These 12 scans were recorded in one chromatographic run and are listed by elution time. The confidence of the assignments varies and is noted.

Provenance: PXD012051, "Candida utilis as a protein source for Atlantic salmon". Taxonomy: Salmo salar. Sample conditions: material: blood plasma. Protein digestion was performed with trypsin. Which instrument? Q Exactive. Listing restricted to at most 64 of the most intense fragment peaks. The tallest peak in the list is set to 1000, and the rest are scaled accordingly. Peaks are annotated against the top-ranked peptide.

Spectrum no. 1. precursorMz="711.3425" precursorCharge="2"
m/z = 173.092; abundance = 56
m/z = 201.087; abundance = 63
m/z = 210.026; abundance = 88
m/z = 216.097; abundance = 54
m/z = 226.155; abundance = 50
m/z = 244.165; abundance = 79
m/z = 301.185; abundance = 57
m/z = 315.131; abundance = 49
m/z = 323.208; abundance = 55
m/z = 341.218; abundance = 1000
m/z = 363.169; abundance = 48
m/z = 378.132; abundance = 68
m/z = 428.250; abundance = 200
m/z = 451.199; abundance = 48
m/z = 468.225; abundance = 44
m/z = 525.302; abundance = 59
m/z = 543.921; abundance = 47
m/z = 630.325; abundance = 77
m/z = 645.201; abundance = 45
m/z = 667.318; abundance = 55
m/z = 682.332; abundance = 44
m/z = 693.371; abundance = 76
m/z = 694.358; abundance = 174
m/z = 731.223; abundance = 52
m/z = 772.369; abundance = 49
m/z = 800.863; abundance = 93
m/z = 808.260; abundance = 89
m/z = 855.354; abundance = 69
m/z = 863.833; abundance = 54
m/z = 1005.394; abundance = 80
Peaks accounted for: 244.17 -> y2, 341.22 -> y3, 428.25 -> y4, 525.30 -> y5, 216.10 -> b2, 226.16 -> y2-H2O, 323.21 -> y3-H2O
Top hit: QSHEEGLN[+0.9840]PSPPK selected as M+1, 45% / QSHEEGLNPSPPK selected as M+2, 20%

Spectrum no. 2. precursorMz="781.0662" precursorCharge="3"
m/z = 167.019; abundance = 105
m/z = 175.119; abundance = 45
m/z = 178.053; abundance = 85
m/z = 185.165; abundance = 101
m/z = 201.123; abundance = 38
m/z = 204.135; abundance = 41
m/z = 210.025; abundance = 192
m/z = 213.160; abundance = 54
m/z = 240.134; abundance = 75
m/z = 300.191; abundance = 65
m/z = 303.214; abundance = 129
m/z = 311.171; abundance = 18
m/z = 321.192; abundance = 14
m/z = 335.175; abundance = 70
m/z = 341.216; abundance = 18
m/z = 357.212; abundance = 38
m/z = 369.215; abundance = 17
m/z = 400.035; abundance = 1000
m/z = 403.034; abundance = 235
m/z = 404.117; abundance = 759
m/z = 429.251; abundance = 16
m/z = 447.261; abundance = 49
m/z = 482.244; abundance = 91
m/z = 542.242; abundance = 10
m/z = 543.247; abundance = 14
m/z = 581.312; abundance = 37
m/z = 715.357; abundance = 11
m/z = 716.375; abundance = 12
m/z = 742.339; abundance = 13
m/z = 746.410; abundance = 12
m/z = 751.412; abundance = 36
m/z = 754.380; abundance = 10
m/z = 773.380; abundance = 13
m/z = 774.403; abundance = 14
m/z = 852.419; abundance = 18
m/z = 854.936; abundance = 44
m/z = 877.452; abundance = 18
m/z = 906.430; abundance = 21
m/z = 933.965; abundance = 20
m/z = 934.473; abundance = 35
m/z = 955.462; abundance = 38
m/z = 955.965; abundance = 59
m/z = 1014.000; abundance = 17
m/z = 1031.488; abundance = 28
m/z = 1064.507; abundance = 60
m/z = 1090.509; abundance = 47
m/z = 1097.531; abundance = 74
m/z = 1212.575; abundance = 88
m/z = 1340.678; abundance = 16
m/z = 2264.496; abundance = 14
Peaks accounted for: 175.12 -> y1, 303.21 -> y2, 746.41 -> y6, 877.45 -> y7, 1097.53 -> y9, 1212.58 -> y10, 1340.68 -> y11, 854.94 -> y15^2, 933.97 -> y17^2, 1014.00 -> y18^2, 1064.51 -> y19^2, 213.16 -> b2, 185.17 -> a2, 934.47 -> y17^2 M+1
Top hit: LVTC[+57.0215]SAPTGIKN[+0.9840]GYMTINDKR selected as M+1, 90%
Cleavages seen: 11 of 20; Protein match: Beta-2-glycoprotein 1 (APOH, C0H7U1); Position in protein: 204-224; Species: Salmo salar

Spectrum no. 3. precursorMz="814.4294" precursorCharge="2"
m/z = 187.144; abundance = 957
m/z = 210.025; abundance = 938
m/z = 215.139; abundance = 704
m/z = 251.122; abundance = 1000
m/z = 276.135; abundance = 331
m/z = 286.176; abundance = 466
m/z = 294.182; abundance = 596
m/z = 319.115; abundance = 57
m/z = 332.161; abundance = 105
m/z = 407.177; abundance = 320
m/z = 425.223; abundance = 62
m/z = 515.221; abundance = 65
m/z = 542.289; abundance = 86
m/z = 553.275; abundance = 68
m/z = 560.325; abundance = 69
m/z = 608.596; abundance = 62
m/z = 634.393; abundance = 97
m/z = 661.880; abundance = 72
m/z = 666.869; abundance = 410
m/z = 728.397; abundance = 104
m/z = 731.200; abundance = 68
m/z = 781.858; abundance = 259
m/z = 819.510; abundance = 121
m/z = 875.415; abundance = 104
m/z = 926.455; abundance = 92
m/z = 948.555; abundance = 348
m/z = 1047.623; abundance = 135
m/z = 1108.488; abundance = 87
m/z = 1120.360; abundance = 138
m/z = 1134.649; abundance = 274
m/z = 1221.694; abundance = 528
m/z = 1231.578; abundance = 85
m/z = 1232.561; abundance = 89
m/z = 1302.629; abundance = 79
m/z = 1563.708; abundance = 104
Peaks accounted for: 294.18 -> y2, 634.39 -> y5, 819.51 -> y6, 948.56 -> y7, 1047.62 -> y8, 1134.65 -> y9, 1221.69 -> y10, 407.18 -> b3, 666.87 -> y11-NH3^2, 251.12 -> a2, 276.14 -> FQ internal
Top hit: MFQSSVEK[+57.0215]NLLFK, 75%

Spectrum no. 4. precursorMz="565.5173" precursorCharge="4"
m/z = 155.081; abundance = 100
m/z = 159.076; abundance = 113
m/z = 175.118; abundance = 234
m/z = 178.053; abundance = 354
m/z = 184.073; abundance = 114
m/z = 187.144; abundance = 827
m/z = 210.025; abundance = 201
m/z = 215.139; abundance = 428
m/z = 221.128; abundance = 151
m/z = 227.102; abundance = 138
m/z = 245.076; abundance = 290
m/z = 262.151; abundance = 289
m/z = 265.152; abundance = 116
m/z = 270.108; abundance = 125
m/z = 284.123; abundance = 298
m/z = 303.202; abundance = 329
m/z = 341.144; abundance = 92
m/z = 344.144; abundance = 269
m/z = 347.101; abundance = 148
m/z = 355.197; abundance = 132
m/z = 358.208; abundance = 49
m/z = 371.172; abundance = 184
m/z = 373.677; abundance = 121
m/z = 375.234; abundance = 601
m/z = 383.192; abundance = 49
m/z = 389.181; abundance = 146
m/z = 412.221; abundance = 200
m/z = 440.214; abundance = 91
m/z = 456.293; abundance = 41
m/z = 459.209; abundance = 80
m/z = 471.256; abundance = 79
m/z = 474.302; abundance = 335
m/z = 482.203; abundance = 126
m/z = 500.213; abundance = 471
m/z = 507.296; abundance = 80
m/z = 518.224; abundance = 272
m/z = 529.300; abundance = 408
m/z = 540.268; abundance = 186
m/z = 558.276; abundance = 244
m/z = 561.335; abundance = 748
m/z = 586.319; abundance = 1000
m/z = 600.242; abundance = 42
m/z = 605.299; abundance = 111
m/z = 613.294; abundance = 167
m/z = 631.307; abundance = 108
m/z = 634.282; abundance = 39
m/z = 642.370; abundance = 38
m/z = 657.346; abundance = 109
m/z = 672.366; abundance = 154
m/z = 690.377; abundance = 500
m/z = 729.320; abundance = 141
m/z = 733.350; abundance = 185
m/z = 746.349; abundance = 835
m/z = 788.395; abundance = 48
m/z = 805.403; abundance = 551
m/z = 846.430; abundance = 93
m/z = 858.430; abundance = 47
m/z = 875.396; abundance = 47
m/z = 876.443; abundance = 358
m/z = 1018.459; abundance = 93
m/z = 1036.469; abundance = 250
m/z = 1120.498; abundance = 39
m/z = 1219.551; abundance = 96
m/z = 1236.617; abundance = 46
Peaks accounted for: 303.20 -> y3, 529.30 -> y5, 265.15 -> y5^2, 586.32 -> y6, 746.35 -> y7, 373.68 -> y7^2, 1219.55 -> y12, 729.32 -> y7-NH3, 270.11 -> b3-H2O, 518.22 -> b5-H2O, 631.31 -> b6-H2O, 159.08 -> a2, 284.12 -> GPE internal, 341.14 -> GPEG internal, 383.19 -> PEGV internal
Top hit: EGTFTLFDKVDAGMC[+57.0215]GPEGVK selected as M+1, 90%
Cleavages seen: 5 of 20; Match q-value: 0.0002; Protein match: Hemopexin (hpxa, A0A1S3PQV6); Position in protein: 391-411; Species: Salmo salar

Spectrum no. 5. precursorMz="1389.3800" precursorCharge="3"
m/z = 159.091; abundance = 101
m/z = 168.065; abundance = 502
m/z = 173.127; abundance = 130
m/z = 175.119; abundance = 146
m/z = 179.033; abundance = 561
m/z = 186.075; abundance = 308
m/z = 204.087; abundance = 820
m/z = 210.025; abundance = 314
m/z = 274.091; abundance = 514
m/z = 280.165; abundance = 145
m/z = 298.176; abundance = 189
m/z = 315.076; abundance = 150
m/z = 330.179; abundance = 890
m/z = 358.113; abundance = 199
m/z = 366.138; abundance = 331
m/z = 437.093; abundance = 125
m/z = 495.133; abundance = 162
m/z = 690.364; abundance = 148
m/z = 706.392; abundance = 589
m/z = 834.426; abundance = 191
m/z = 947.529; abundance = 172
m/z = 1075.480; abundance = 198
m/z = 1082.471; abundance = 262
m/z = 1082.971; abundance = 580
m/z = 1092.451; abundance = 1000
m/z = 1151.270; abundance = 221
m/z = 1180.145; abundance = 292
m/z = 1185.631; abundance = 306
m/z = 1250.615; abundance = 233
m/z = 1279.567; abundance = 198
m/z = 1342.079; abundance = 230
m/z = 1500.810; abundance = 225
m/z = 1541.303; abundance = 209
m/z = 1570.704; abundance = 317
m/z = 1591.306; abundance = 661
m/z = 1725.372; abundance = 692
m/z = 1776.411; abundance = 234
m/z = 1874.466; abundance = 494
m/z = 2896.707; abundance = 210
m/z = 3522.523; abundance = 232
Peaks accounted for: 175.12 -> y1, 706.39 -> y6, 947.53 -> y8, 1185.63 -> y10, 1591.31 -> y28^2, 1776.41 -> y32^2, 1874.47 -> y34^2, 330.18 -> b3-H2O, 173.13 -> a2, 280.17 -> PVT-H2O internal, 298.18 -> PVT internal
Top hit: VTFAPVTPGDTPQRPLQLPMTAN[+0.9840]AYAEITHLQPGTLYR, 35% / VTFAPVTPGDTPQ[+0.9840]RPLQLPMTANAYAEITHLQPGTLYR, 10% / VTFAPVTPGDTPQRPLQ[+0.9840]LPMTANAYAEITHLQPGTLYR, 10%

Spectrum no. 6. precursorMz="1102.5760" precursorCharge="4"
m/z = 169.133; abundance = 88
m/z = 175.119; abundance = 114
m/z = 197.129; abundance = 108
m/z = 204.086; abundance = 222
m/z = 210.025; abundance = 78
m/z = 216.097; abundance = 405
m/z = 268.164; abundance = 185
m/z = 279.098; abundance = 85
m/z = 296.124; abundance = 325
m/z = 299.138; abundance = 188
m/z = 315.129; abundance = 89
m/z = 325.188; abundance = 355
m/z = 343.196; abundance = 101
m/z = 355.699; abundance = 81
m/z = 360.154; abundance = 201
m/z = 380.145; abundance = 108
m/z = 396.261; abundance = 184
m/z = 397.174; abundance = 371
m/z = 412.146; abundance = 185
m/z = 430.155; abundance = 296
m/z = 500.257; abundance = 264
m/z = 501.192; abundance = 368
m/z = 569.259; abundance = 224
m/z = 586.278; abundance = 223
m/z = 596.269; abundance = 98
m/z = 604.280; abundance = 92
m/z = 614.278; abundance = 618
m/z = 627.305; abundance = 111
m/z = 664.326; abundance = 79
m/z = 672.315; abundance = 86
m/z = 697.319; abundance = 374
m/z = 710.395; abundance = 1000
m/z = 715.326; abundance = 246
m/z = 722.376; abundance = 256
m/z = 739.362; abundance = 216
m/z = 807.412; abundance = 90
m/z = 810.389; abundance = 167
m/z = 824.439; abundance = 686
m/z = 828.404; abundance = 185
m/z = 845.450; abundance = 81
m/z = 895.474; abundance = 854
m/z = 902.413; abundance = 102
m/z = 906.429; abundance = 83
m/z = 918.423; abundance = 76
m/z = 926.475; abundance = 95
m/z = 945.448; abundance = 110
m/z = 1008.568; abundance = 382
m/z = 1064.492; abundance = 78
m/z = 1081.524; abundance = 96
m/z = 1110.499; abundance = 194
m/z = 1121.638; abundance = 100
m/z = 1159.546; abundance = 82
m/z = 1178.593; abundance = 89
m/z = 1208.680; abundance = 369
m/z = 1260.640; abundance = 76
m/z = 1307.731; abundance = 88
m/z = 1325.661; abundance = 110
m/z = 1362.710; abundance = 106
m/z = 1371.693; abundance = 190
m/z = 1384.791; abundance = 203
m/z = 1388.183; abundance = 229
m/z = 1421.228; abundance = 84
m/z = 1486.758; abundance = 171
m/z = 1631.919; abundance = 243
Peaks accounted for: 175.12 -> y1, 500.26 -> y4, 710.40 -> y6, 355.70 -> y6^2, 824.44 -> y7, 895.47 -> y8, 1008.57 -> y9, 1121.64 -> y10, 1208.68 -> y11, 1307.73 -> y12, 1631.92 -> y15, 722.38 -> b6, 1081.52 -> b9, 1325.66 -> b11, 1388.18 -> b25^2, 807.41 -> y7-NH3, 1260.64 -> y24-NH3^2, 1362.71 -> y26-NH3^2, 1064.49 -> b9-NH3, 926.48 -> b16-H2O^2, 299.14 -> a2, 169.13 -> VP-CO internal, 197.13 -> VP internal, 268.16 -> PGL internal, 325.19 -> PVQ internal, 360.15 -> PFD internal, 396.26 -> KPGL internal, 604.28 -> PFDIM internal
Top hit: YYKPGLPFDIMIQVGFQDGSPAHNVPVQVSLLANPITSHR selected as M+1, 75% / YYKPGLPFDIMIQVGFQDGSPAHN[+0.9840]VPVQVSLLANPITSHR, 10%
Protein match: Venom factor isoform X1 (LOC106592053, A0ABM3DZ83); Position in protein: 402-441; Species: Salmo salar

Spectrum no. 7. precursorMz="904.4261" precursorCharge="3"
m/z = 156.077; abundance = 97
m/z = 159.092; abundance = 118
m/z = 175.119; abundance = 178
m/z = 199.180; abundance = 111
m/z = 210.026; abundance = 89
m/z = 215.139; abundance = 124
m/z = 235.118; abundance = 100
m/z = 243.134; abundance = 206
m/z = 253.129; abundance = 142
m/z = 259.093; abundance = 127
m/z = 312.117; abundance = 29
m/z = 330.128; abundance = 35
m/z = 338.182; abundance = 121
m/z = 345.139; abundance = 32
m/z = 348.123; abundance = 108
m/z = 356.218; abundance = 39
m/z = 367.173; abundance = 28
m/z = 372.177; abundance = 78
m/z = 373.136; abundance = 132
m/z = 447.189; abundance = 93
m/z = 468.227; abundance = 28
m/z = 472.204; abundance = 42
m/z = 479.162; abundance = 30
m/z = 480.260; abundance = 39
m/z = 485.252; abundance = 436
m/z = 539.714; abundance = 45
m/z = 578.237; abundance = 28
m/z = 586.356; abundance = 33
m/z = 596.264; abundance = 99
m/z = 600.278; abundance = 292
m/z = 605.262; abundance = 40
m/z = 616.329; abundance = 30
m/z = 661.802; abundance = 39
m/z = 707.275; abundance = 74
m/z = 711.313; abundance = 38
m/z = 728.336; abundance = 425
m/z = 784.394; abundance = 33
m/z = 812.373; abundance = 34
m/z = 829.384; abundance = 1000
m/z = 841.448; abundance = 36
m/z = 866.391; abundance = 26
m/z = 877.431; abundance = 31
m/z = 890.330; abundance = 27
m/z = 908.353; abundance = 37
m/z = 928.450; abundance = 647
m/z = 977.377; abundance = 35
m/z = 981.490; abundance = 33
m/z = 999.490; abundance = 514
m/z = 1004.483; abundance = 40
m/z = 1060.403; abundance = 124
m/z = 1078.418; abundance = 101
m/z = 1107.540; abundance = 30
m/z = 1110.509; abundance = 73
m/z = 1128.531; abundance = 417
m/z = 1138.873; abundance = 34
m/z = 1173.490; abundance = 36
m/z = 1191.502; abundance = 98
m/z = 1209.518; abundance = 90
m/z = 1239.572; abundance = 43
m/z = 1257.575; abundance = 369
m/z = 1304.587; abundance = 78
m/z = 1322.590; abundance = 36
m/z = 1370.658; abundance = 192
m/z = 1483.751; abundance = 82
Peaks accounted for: 175.12 -> y1, 338.18 -> y2, 485.25 -> y3, 600.28 -> y4, 728.34 -> y5, 829.38 -> y6, 928.45 -> y7, 999.49 -> y8, 1128.53 -> y9, 1257.58 -> y10, 1370.66 -> y11, 1483.75 -> y12, 447.19 -> b4, 468.23 -> y3-NH3, 711.31 -> y5-NH3, 1239.57 -> y10-H2O, 215.14 -> TI internal, 243.13 -> LE internal, 259.09 -> EE internal, 312.12 -> EEA-H2O internal, 330.13 -> EEA internal, 345.14 -> TQD internal, 348.12 -> SME internal, 356.22 -> LLE internal, 372.18 -> LEE internal
Top hit: VSMEM[+15.9949]EGGSSTILLEEAVTQDFYR selected as M+3, 95% / VSM[+15.9949]EMEGGSSTILLEEAVTQDFYR selected as M+3, 5%
Cleavages seen: 13 of 23; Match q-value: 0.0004; Protein match: Alpha-2-macroglobulin (LOC106580937, A0ABM3DLD8); Position in protein: 62-85; Species: Salmo salar

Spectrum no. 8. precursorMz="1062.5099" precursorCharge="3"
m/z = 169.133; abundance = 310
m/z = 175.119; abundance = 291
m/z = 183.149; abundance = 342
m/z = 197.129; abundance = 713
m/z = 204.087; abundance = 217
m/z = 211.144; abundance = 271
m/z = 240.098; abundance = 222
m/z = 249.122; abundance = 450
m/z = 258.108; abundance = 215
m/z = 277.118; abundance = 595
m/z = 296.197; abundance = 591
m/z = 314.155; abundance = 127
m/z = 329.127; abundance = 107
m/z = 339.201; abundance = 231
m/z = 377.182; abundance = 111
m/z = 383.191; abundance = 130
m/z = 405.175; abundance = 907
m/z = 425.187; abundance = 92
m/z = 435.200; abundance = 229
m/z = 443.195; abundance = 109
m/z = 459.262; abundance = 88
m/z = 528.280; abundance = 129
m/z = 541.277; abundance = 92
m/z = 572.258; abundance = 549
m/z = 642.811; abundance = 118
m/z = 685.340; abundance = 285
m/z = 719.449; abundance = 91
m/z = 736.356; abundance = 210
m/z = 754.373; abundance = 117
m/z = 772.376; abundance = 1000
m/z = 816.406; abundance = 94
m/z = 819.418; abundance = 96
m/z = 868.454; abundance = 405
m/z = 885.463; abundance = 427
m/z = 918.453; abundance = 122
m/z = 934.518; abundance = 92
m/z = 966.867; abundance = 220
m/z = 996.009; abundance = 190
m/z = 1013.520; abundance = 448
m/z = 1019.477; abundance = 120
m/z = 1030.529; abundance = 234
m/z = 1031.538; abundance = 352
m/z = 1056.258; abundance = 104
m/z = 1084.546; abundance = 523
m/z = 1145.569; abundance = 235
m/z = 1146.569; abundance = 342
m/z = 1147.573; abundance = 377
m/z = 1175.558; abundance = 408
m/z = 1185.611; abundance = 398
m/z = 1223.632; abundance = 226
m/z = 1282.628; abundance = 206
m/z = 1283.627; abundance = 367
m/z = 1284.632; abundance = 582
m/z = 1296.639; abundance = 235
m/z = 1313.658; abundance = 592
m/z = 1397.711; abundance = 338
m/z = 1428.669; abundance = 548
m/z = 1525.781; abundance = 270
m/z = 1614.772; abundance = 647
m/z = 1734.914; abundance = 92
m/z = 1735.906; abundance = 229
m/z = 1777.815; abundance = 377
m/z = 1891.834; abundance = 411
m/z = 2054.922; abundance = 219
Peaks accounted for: 175.12 -> y1, 772.38 -> y6, 885.46 -> y7, 1013.52 -> y8, 1084.55 -> y9, 1185.61 -> y10, 1313.66 -> y11, 1428.67 -> y12, 1614.77 -> y13, 1777.82 -> y14, 2054.92 -> y16, 1175.56 -> y19^2, 277.12 -> b2, 754.37 -> y6-H2O, 1296.64 -> y11-NH3, 1019.48 -> y16-NH3^2, 249.12 -> a2, 296.20 -> VPV internal, 377.18 -> VYN internal, 459.26 -> PVVY internal
Top hit: FEEMSIVPVVYNYWDQTAQIALHM[+15.9949]ER, 45% / FEEMSIVPVVYNYWDQTAQIALH[+15.9949]MER, 30%

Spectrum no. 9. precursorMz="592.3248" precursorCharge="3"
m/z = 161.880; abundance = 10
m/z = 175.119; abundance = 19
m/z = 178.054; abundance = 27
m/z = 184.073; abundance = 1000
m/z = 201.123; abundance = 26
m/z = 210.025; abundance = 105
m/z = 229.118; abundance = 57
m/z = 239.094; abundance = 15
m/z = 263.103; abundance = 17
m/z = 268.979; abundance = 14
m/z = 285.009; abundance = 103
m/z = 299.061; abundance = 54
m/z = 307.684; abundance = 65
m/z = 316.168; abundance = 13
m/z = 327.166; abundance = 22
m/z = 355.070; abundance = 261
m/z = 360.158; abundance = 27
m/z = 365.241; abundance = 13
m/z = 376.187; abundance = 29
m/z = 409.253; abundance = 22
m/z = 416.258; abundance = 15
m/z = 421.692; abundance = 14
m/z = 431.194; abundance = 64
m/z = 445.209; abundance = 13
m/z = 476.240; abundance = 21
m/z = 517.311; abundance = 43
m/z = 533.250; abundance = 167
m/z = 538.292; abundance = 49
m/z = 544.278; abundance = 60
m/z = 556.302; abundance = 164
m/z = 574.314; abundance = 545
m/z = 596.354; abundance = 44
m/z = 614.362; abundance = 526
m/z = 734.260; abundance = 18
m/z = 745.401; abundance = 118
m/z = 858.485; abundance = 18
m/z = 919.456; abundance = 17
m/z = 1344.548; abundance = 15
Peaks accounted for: 175.12 -> y1, 376.19 -> y3, 538.29 -> y10^2, 201.12 -> b2
Top hit: VTDNRLNIKSSGLNSR selected as M+1, 30%

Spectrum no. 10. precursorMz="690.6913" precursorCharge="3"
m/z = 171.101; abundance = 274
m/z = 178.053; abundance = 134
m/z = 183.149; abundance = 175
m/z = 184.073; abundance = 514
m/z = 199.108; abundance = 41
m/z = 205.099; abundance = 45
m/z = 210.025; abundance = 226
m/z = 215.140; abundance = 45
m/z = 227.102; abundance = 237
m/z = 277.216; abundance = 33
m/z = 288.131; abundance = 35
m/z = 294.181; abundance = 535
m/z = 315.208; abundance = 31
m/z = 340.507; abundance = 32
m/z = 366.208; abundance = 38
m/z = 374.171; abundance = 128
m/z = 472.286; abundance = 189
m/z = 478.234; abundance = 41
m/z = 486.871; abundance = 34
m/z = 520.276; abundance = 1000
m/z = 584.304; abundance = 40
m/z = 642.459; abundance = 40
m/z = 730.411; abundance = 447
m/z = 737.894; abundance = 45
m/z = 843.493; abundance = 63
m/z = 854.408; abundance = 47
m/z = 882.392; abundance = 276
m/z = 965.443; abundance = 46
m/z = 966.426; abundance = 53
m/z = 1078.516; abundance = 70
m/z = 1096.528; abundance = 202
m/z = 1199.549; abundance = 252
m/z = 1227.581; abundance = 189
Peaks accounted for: 294.18 -> y2, 520.28 -> y4, 730.41 -> y6, 843.49 -> y7, 584.30 -> b5, 882.39 -> b7, 1096.53 -> b9, 1227.58 -> b10, 1078.52 -> b9-H2O, 199.11 -> PE-CO internal, 215.14 -> IT internal, 227.10 -> PE internal, 374.17 -> PEF internal
Top hit: LNLENFEITMLPIPEFK, carrying a sodium ion in place of a proton (+21.982 Da) at an undetermined site, 40%

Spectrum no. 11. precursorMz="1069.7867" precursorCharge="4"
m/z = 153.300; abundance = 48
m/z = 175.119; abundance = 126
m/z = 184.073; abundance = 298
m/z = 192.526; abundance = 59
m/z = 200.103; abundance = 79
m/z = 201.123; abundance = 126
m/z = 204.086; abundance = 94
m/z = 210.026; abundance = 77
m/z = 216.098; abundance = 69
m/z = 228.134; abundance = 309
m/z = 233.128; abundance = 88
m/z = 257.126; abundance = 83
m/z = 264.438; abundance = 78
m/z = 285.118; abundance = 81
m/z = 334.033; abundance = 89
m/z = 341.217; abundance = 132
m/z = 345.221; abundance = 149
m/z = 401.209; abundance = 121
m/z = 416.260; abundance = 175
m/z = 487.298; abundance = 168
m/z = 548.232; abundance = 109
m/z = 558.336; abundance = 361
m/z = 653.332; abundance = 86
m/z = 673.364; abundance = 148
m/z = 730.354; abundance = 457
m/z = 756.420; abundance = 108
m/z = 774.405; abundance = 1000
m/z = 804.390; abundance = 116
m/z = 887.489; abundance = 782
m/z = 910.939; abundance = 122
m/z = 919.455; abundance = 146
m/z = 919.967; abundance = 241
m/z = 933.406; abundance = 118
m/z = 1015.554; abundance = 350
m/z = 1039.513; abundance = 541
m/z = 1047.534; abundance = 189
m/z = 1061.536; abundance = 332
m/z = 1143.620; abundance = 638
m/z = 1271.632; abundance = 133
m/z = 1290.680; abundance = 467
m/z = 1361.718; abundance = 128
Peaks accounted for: 175.12 -> y1, 730.35 -> y6, 1271.63 -> y11, 201.12 -> b2, 401.21 -> b4
Top hit: SLEAVNIWMDKITLDVPMVETLKDNM[+15.9949]PELAMPTMPER selected as M+2, 20% / SLEAVNIWMDKITLDVPM[+15.9949]VETLKDNMPELAMPTMPER selected as M+2, 15% / SLEAVNIWM[+15.9949]DKITLDVPMVETLKDNMPELAMPTMPER selected as M+2, 15%

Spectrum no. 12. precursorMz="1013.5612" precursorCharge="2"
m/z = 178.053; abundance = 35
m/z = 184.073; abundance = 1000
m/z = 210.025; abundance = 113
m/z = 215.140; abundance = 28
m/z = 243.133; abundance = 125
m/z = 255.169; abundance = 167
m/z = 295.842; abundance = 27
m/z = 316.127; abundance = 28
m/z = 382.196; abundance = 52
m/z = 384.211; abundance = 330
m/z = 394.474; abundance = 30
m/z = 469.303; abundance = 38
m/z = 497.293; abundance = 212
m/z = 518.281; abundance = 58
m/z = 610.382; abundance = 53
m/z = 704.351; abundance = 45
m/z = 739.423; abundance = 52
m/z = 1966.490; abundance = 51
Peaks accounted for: 518.28 -> y4, 704.35 -> y5, 255.17 -> b2, 384.21 -> b3, 497.29 -> b4, 610.38 -> b5, 739.42 -> b6, 469.30 -> a4
Top hit: [+27.9949]-ILEIIELQTQIWELEK, 40%